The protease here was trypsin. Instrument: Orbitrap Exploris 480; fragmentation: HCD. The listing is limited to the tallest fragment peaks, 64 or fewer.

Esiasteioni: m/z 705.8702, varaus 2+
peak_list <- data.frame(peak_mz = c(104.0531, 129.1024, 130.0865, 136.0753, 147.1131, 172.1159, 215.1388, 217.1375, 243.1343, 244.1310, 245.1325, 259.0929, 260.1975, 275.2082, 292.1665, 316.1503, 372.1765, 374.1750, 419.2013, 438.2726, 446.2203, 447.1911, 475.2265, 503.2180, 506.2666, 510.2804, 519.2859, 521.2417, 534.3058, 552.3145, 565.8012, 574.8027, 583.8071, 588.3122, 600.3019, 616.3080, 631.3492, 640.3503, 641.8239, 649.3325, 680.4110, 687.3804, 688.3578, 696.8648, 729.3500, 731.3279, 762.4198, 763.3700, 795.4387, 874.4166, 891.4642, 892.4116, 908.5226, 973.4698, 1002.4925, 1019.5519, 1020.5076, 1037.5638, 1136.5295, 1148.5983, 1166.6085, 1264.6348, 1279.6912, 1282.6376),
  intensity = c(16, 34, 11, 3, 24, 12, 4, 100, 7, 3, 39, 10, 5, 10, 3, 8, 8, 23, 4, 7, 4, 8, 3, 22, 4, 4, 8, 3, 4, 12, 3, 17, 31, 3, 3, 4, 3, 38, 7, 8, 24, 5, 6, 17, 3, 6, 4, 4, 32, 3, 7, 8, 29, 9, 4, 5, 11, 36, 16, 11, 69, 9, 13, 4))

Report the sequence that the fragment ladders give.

Precursor m/z 705.8702, charge 2+, neutral mass 1409.726 Da.

y ladder, starting at 19.018 for water plus a proton, read from the C-terminus:
y1 147.1131: +128.0953 = K
y2 275.2082: +128.0951 = K
y3 438.2726: +163.0644 = Y
y4 552.3145: +114.0419 = N
y5 680.4110: +128.0965 = K
y6 795.4387: +115.0277 = D
y7 908.5226: +113.0839 = L/I
y8 1037.5638: +129.0412 = E
y9 1166.6085: +129.0447 = E
y10 1279.6912: +113.0827 = L/I
The gap from the last y ion to the whole peptide (MH+) is 131.04, which corresponds to M

Series: b; read from: N-terminus; start: a proton (1.007):
b2 245.1325: +244.1252 = a gap (could be F + P, or L/I + M, in either order)
b3 374.1750: +129.0425 = E
b4 503.2180: +129.0430 = E
b5 616.3080: +113.0900 = L/I
b6 731.3279: +115.0199 = D
b8 973.4698: +242.1419 = a gap (could be E + L/I, or K + N, in either order)
b9 1136.5295: +163.0597 = Y
b10 1264.6348: +128.1053 = K
Spacing between the final b ion and MH+ minus water: 128.09 = K

The spectrum matches MLEEIDKNYKK, whose calculated mass is 1409.722 Da. Caveat: nothing in these steps tells L from I.

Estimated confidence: very high, 99%
Fragment annotation: y(1) = 147.11 | y(2) = 275.21 | y(3) = 438.27 | y(4) = 552.31 | y(5) = 680.41 | y(6) = 795.44 | y(7) = 908.52 | y(8) = 1037.56 | y(8) 2+ = 519.29 | y(9) = 1166.61 | y(9) 2+ = 583.81 | y(10) = 1279.69 | y(10) 2+ = 640.35 | b(2) = 245.13 | b(3) = 374.18 | b(4) = 503.22 | b(5) = 616.31 | b(6) = 731.33 | b(8) = 973.47 | b(9) = 1136.53 | b(10) = 1264.63 | y(1)-H2O = 129.10 | y(1)-NH3 = 130.09 | y(4)-H2O = 534.31 | y(8)-H2O = 1019.55 | y(8)-H2O 2+ = 510.28 | y(9)-H2O = 1148.60 | y(9)-H2O 2+ = 574.80 | y(10)-H2O 2+ = 631.35 | a(2) = 217.14 | a(4) = 475.23 | p-H2O 2+ = 696.86 | internal-LE-CO = 215.14 | internal-LE = 243.13 | internal-DK = 244.13 | internal-EE = 259.09 | internal-YK = 292.17 | internal-LEE = 372.18 | immonium M = 104.05 | immonium Y = 136.08